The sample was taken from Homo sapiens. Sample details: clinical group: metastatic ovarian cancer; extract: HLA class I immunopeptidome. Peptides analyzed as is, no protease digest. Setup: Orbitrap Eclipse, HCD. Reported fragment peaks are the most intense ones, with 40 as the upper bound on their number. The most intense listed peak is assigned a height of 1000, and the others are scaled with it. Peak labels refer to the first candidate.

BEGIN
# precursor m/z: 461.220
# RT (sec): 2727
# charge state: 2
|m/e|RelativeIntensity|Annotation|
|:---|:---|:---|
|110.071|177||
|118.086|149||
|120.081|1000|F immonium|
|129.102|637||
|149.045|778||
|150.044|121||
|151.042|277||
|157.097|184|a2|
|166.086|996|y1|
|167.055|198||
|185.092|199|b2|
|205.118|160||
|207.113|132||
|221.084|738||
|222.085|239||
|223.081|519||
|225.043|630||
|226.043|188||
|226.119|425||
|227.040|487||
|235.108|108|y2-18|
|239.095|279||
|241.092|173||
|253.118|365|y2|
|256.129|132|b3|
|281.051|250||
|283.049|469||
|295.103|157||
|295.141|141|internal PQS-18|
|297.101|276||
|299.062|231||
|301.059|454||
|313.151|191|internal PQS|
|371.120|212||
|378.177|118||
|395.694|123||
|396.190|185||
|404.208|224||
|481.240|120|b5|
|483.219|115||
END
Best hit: SPAPQSTSF
Match confidence: 0.95
Mods: none; Molecular formula: C40H60N10O15; Calculated mass: 920.4240 Da; Backbone bonds with an ion: 5 of 8; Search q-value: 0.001; Source protein: Envoplakin (EVPL, Q92817); Residues: 1803-1811; Order not shown by the fragments: S1-P2, P4-Q5, S6-T7